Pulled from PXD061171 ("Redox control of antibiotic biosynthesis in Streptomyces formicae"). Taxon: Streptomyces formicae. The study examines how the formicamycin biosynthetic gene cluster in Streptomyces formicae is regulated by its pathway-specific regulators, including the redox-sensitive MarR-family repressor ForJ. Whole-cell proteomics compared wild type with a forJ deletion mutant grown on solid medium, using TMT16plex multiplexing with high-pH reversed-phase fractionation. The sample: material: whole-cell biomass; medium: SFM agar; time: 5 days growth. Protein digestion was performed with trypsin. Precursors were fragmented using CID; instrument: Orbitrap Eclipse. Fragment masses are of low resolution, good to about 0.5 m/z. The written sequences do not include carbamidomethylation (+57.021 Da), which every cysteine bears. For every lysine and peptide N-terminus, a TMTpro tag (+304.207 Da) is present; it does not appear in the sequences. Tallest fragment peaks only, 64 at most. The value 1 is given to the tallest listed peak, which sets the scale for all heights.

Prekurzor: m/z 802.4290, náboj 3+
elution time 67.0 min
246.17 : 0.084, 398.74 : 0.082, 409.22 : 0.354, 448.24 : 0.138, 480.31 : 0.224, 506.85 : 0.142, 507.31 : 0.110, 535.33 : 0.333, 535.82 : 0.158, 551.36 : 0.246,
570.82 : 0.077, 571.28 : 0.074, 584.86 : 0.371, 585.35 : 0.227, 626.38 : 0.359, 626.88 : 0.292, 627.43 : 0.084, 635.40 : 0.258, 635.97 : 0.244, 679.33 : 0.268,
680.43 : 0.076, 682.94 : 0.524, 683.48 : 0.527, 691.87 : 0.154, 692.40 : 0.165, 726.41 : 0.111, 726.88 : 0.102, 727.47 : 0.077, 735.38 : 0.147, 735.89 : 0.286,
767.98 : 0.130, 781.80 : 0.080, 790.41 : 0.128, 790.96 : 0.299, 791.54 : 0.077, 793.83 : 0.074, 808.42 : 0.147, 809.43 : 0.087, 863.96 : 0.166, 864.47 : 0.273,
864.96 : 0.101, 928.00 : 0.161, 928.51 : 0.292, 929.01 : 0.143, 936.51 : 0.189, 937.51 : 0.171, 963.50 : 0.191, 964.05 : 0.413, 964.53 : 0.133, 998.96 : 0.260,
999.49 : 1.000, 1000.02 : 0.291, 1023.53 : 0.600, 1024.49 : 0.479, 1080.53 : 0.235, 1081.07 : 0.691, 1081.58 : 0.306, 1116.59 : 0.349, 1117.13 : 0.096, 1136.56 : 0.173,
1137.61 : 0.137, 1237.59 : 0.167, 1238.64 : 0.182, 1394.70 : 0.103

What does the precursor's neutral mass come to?
2404.265 Da [(m/z − 1.00728) × 3].

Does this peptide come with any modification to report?
Modifications to report: none.

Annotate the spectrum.
999.49 is b17²⁺ | 1023.53 is y9 | 682.94 is b11-H2O²⁺ | 1024.49 is y9+i | 584.86 is b9²⁺ | 626.38 is b10-H2O²⁺ | 409.22 is y3 | 535.33 is b8²⁺ | 735.89 is b12²⁺ | 679.33 is y6 | 635.40 is b10²⁺ | 551.36 is y5 | 1080.53 is b18²⁺ | 480.31 is y4 | 963.50 is b16²⁺ | 936.51 is y8 | 1136.56 is y10 | 1237.59 is y11 | 863.96 is b14²⁺ | 692.40 is b11²⁺ | 928.00 is b15²⁺ | 808.42 is y7 | 506.85 is b7²⁺ | 1137.61 is y10+i | 790.41 is y7-H2O or b13-H2O²⁺ | 726.41 is b12-H2O²⁺ | 809.43 is y7+i | 246.17 is y2 | 680.43 is y6+i | 571.28 is b2

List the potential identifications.
EHGVSVVGVTLSQEQAAYAR
Conf.: near certain, 99%

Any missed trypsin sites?
Count: 0.

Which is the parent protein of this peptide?
Cyclopropane-fatty-acyl-phospholipid synthase (KY5_3287c, A0A291QA03), residues 220 to 239.